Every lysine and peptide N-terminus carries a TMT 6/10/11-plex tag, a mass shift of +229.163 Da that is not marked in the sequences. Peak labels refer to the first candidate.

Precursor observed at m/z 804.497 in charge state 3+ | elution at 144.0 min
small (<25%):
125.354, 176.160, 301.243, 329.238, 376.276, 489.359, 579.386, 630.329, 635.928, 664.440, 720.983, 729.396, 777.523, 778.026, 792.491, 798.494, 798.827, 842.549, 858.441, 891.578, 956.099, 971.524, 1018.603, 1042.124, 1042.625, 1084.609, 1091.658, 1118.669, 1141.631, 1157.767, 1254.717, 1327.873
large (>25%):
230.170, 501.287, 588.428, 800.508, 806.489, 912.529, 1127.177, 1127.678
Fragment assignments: 230.170 is intact tag; 301.243 is a1; 329.238 is b1; 376.276 is y1; 489.359 is y2; 501.287 is b3; 579.386 is y6²⁺; 588.428 is y3; 630.329 is b4; 635.928 is y7²⁺; 664.440 is y8²⁺; 720.983 is y9²⁺; 729.396 is b5; 777.523 is y10²⁺; 778.026 is y10²⁺ isotope; 798.494 is parent-H2O³⁺; 798.827 is parent-NH3³⁺; 800.508 is y5; 806.489 is b11²⁺; 858.441 is b6; 891.578 is y12²⁺; 912.529 is b13²⁺; 956.099 is y13²⁺; 971.524 is b7; 1018.603 is b15²⁺; 1042.124 is y15²⁺; 1042.625 is y15²⁺ isotope; 1084.609 is b8; 1141.631 is b9; 1157.767 is y6; 1254.717 is b10; 1327.873 is y8
Shortlist:
- VGDEVEIIGLKPDVLK	near certain
Mods: only the fixed ones; Formula: C102[13C]12H194N21[15N]3O31; Matched intensity: 76%; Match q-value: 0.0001; Measured neutral mass: 2410.469 Da; Stretches of unproven order: G2-D3, P12-D13

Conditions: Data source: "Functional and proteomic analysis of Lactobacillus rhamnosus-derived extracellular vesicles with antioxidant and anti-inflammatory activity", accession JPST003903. The sample derives from Lacticaseibacillus rhamnosus. Recorded for this sample: strain: BS-Pro-8 (KCTC 15876BP); material: bacterial vesicles (extracellular vesicles and cell-derived vesicles, pooled); method: TMT 6-plex, nano-LC C18, Orbitrap Exploris 480; tmt channels: extracellular vesicles and cell-derived vesicles. Protease used: trypsin. Fragmentation | HCD.